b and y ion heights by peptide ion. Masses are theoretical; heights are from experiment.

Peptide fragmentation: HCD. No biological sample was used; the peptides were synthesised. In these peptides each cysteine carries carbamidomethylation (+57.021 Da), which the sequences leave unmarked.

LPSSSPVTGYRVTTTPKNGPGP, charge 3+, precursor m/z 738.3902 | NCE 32
116.07	35	y1
173.09	8	y2
211.14	21	b2
270.14	19	y3
298.18	7	b3
327.17	13	y4
385.21	4	b4
441.21	7	y5
472.24	6	b5
666.36	17	y7
668.36	3	b7
694.37	4	y13++
722.88	11	y14++
769.41	3	b8
773.40	22	y15++
822.93	7	b16++
822.94	7	y16++
868.45	3	y9
871.47	100	y17++
914.98	26	y18++
958.50	53	y19++
1002.01	81	y20++
1050.54	23	y21++

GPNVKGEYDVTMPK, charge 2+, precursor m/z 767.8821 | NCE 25
147.11	8	y1
244.17	100	y2
269.12	18	b3
368.19	49	b4
375.21	8	y3
476.25	6	y4
496.29	9	b5
575.32	27	y5
580.78	6	b11++
690.85	5	y12++
853.41	7	y7
960.44	26	b9
1039.48	93	y9
1160.56	24	b11
1167.57	45	y10
1266.64	6	y11
1291.60	53	b12

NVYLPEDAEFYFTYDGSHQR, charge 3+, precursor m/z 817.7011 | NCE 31
175.12	27	y1
214.12	84	b2
303.18	14	y2
377.18	100	b3
440.24	6	y3
490.27	7	b4
527.27	6	y4
584.29	55	y5
699.32	19	y6
862.38	24	y7
868.37	4	y14++
963.43	47	y8
981.42	57	y16++
1037.96	10	y17++
1110.50	52	y9
1273.56	42	y10
1420.63	25	y11
1549.67	10	y12
1620.71	8	y13
1961.83	5	y16

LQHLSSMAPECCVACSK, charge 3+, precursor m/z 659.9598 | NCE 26
147.11	4	y1
234.14	4	y2
379.21	2	b3
394.18	8	y3
399.20	1	b7++
434.72	4	b8++
442.67	7	y7++
465.21	11	y4
483.25	4	b9++
492.29	2	b4
555.72	100	y9++
564.28	7	y5
579.32	2	b5
591.24	8	y10++
627.78	2	b11++
666.36	4	b6
724.31	16	y6
757.33	2	b13++
797.40	10	b7
868.43	50	b8
884.34	17	y7
1013.38	8	y8
1094.53	2	b10
1110.44	26	y9
1181.47	2	y10

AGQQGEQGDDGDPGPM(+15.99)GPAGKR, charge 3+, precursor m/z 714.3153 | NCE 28
129.07	4	b2
257.12	22	b3
385.18	10	b4
415.22	12	y8++
442.20	5	b5
492.26	100	y10++
578.28	5	y12++
635.80	8	y13++
693.31	5	y14++
721.82	22	y15++
785.85	14	y16++
850.37	7	y17++
878.88	47	y18++
942.91	21	y19++
983.51	15	y10
1158.43	11	b12

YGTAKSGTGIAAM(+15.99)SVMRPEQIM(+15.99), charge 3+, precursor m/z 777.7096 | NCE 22
166.05	55	y1
279.14	26	y2
407.20	7	y3
504.26	10	b11++
539.78	17	b12++
613.30	14	b13++
633.29	33	y5
656.81	8	b14++
662.81	8	y11++
771.87	12	b16++
789.39	20	y6
849.92	65	b17++
862.41	22	y16++
920.43	56	y7
936.48	12	b10
962.97	19	b19++
1007.52	16	b11
1019.50	8	y8
1027.00	69	b20++
1083.54	100	b21++
1084.53	33	y21++
1106.53	18	y9

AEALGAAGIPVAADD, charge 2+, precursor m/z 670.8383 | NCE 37
134.04	30	y1
201.09	65	b2
249.07	100	y2
272.12	56	b3
320.11	12	y3
385.21	6	b4
391.15	15	y4
442.23	12	b5
490.21	4	y5
513.27	17	b6
584.30	6	b7
587.27	53	y6
641.33	29	b8
754.41	17	b9

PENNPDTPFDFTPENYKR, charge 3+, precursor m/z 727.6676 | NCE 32
175.12	12	y1
227.10	15	b2
290.66	1	y4++
303.21	2	y2
341.15	15	b3
355.19	1	y5++
403.71	39	y6++
454.24	8	y7++
455.19	23	b4
466.28	4	y3
527.77	2	y8++
552.24	2	b5
580.32	12	y4
585.28	2	y9++
658.82	1	y10++
667.27	10	b6
707.34	9	y11++
709.36	8	y5
757.87	5	y12++
768.32	21	b7
806.42	100	y6
863.91	6	y14++
907.46	19	y7
920.93	1	y15++
1012.44	1	b9
1054.53	13	y8
1127.46	14	b10
1169.56	10	y9
1274.53	2	b11
1316.63	5	y10
1413.68	7	y11
1514.73	1	y12

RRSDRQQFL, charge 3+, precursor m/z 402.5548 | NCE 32
132.10	38	y1
157.11	7	b2++
258.14	54	b4++
279.17	13	y2
313.21	5	b2
336.19	20	b5++
346.20	8	y5++
400.22	100	b6++
447.23	22	y7++
464.25	17	b7++
515.27	81	b4
525.28	6	y8++
691.39	23	y5
893.45	8	y7

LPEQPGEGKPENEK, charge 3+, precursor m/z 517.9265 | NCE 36
147.11	10	y1
211.14	6	b2
276.16	4	y2
308.65	13	y5++
340.19	4	b3
390.20	14	y3
401.21	1	y7++
465.73	1	y8++
468.25	6	b4
494.24	8	y9++
519.24	5	y4
542.77	58	y10++
606.80	3	y11++
616.29	100	y5
671.32	4	y12++
719.84	7	y13++
744.39	4	y6
751.36	1	b7
801.41	15	y7
930.45	4	y8
987.47	12	y9
1084.53	47	y10

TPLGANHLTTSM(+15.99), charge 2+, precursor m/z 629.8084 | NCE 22
166.05	84	y1
199.11	31	b2
253.09	85	y2
312.19	36	b3
354.13	70	y3
369.21	12	b4
402.72	2	b8++
440.25	11	b5
453.25	9	b9++
455.18	35	y4
503.77	10	b10++
530.76	46	y10++
547.29	30	b11++
554.29	5	b6
568.26	12	y5
579.28	100	y11++
691.35	17	b7
705.32	9	y6
804.44	42	b8
819.37	14	y7
890.40	13	y8
905.48	66	b9
947.43	69	y9
1006.53	48	b10
1060.51	41	y10
1093.56	45	b11
1157.56	3	y11